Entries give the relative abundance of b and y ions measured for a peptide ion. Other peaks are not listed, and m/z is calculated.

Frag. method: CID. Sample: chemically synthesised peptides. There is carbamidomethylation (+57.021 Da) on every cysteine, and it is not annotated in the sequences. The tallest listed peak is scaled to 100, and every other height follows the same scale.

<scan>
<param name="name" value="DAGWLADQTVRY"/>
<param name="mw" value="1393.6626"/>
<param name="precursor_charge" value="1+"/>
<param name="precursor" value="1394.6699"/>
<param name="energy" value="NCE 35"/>
<masses>538.298 543.256 666.357 965.505 1151.584 1208.606 1213.596 1279.643</masses>
<heights>1 1 38 1 2 7 6 100</heights>
<assignment>"y4" "b5" "y5" "y8" "y9" "y10" "b11" "y11"</assignment>
</scan>

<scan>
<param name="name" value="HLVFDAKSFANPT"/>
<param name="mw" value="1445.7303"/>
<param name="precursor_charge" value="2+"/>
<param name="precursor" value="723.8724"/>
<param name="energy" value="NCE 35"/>
<masses>217.118 251.150 331.161 350.219 402.198 406.227 418.219 449.743 475.733 497.287 549.267 558.795 598.801 612.314 615.817 636.299 655.343 664.343 683.351 764.394 811.446 835.431 898.478 950.458 1045.547 1097.526 1116.584 1196.595 1230.627 1309.679 1327.679</masses>
<heights>7 18 3 10 2 2 2 2 2 6 7 55 12 16 17 5 29 100 16 4 5 15 3 7 5 27 13 38 32 5 1</heights>
<assignment>"y2" "b2" "y3" "b3" "y4" "b7 2+" "y8 2+" "b8 2+" "y9 2+" "b4" "y5" "b10 2+" "y11 2+" "b5" "b11 2+" "y6" "y12 2+" "b12 2+" "b6" "y7" "b7" "y8" "b8" "y9" "b9" "y10" "b10" "y11" "b11" "y12" "b12"</assignment>
</scan>

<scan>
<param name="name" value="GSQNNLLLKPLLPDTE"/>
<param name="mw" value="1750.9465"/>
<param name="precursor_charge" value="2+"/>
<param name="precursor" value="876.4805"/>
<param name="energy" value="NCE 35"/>
<masses>249.108 461.188 501.205 569.840 574.272 614.289 646.390 687.356 694.917 727.373 752.430 784.409 802.954 804.454 840.457 847.970 912.504 968.552 1025.588 1065.605 1138.672 1178.689 1251.756 1291.773 1365.799</masses>
<heights>1 67 1 1 10 4 1 1 2 7 3 35 11 7 23 2 44 13 23 1 19 11 3 100 1</heights>
<assignment>"y2" "y4" "b5" "y10 2+" "y5" "b6" "b12 2+" "y6" "b13 2+" "b7" "b14 2+" "y7" "b15 2+" "y14 2+" "b8" "y15 2+" "y8" "b9" "y9" "b10" "y10" "b11" "y11" "b12" "y12"</assignment>
</scan>

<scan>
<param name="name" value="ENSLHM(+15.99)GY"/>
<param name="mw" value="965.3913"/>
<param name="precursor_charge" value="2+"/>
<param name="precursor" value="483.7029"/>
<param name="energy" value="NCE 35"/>
<masses>182.081 239.103 244.093 331.125 362.160 386.138 393.166 419.182 444.209 523.197 581.268 636.281 723.313 728.303 785.325 837.356</masses>
<heights>52 24 9 2 37 33 22 7 7 100 7 24 48 2 15 33</heights>
<assignment>"y1" "y2" "b2" "b3" "y6 2+" "y3" "b7 2+" "y7 2+" "b4" "y4" "b5" "y5" "y6" "b6" "b7" "y7"</assignment>
</scan>

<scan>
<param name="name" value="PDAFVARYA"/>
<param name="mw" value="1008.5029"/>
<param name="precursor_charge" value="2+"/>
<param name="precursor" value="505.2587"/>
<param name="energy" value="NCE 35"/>
<masses>213.087 253.118 284.124 290.166 363.700 379.203 409.219 431.193 456.732 460.735 480.257 530.261 579.325 601.298 726.393 757.399 797.430 912.457 920.462</masses>
<heights>39 7 42 1 1 17 19 45 1 59 98 24 100 8 66 17 73 21 2</heights>
<assignment>"b2" "y2" "b3" "y5 2+" "y6 2+" "b7 2+" "y3" "b4" "y8 2+" "b8 2+" "y4" "b5" "y5" "b6" "y6" "b7" "y7" "y8" "b8"</assignment>
</scan>

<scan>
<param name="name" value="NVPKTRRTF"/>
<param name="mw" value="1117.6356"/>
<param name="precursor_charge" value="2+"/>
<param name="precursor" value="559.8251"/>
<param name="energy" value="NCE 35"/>
<masses>214.119 267.134 340.696 348.711 404.743 423.235 426.762 439.266 453.269 477.286 502.804 579.336 680.384 696.415 905.532</masses>
<heights>6 3 10 3 6 29 32 3 100 23 16 6 6 6 16</heights>
<assignment>"b2" "y2" "y5 2+" "b6 2+" "y6 2+" "y3" "b7 2+" "b4" "y7 2+" "b8 2+" "y8 2+" "y4" "y5" "b6" "y7"</assignment>
</scan>

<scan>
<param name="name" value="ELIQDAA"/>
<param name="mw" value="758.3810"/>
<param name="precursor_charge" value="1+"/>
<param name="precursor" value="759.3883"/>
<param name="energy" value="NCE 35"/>
<masses>243.134 356.218 404.178 484.277 517.262 599.304 630.346 670.341</masses>
<heights>2 5 25 13 15 36 2 100</heights>
<assignment>"b2" "b3" "y4" "b4" "y5" "b5" "y6" "b6"</assignment>
</scan>

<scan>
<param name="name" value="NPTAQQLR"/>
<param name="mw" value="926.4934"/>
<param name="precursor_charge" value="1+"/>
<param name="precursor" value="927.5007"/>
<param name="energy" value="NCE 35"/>
<masses>288.203 313.151 384.188 416.262 512.246 544.320 615.357 640.305 716.405 753.389 813.458</masses>
<heights>9 6 15 12 38 18 48 65 76 100 58</heights>
<assignment>"y2" "b3" "b4" "y3" "b5" "y4" "y5" "b6" "y6" "b7" "y7"</assignment>
</scan>

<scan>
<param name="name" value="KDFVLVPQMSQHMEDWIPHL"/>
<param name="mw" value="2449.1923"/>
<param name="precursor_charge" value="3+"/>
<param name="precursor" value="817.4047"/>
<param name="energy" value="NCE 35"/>
<masses>244.129 245.637 269.161 366.214 390.706 391.198 400.239 455.227 464.269 479.298 490.266 520.747 529.789 573.305 589.277 603.350 637.334 653.306 665.377 696.822 702.419 705.864 762.342 771.384 780.404 799.471 826.371 835.905 874.898 893.419 909.446 924.432 927.530 980.974 986.458 1030.508 1040.487 1043.000 1058.570 1091.527 1104.042 1145.602 1160.056 1161.556 1177.546 1273.661 1305.604 1392.636 1748.788</masses>
<heights>2 1 7 36 2 3 1 4 1 5 6 2 7 6 10 12 8 5 16 9 47 11 11 23 13 88 4 4 84 24 8 25 8 17 25 16 9 100 11 6 38 3 28 37 5 7 1 3 4</heights>
<assignment>"b2" "b4 2+" "y2" "y3" "y6 2+" "b3" "b7 2+" "y7 2+" "b8 2+" "y4" "b4" "y8 2+" "b9 2+" "b10 2+" "y9 2+" "b5" "b11 2+" "y10 2+" "y5" "y11 2+" "b6" "b12 2+" "y12 2+" "b13 2+" "y6" "b7" "y13 2+" "b14 2+" "y14 2+" "b15 2+" "y7" "y15 2+" "b8" "y16 2+" "b16 2+" "y17 2+" "y8" "b17 2+" "b9" "b18 2+" "y18 2+" "b10" "b19 2+" "y19 2+" "y9" "b11" "y10" "y11" "y14"</assignment>
</scan>

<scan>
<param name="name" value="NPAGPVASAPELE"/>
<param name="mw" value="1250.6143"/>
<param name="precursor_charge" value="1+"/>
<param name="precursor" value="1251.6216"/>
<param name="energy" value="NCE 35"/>
<masses>437.214 487.240 536.283 558.277 607.320 645.309 694.352 716.346 765.389 815.415 862.442 912.467 969.489 991.484 1040.526 1104.568 1137.579</masses>
<heights>2 23 15 7 22 3 15 8 100 2 1 28 99 13 28 78 72</heights>
<assignment>"b5" "y4" "b6" "y5" "b7" "y6" "b8" "y7" "b9" "y8" "b10" "y9" "y10" "b11" "y11" "b12" "y12"</assignment>
</scan>